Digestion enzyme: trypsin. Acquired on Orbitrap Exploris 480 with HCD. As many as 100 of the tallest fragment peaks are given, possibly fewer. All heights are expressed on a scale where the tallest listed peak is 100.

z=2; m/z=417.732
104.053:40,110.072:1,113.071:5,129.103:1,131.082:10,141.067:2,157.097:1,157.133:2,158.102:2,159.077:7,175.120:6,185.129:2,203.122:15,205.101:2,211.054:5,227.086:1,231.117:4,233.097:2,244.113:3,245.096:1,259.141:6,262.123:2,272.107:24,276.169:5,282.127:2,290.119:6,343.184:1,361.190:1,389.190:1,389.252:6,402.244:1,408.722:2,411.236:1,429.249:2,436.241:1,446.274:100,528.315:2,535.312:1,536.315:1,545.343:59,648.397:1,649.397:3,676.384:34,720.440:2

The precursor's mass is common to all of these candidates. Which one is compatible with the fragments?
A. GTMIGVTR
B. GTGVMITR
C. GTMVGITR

(C)
b and y ions matched in the spectrum: 6 for A, 5 for B and 9 for C.

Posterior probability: 0.99
Matched peaks:
175.120 → y1
276.169 → y2
389.252 → y3
446.274 → y4
545.343 → y5
676.384 → y6
159.077 → b2
290.119 → b3
389.190 → b4
259.141 → y2-NH3
429.249 → y4-NH3
528.315 → y5-NH3
141.067 → b2-H2O
272.107 → b3-H2O
131.082 → a2
262.123 → a3
361.190 → a4
408.722 → p-H2O++
129.103 → int VG-CO
157.097 → int VG
203.122 → int MV-CO
205.101 → int TM-CO
231.117 → int MV
233.097 → int TM
104.053 → immonium M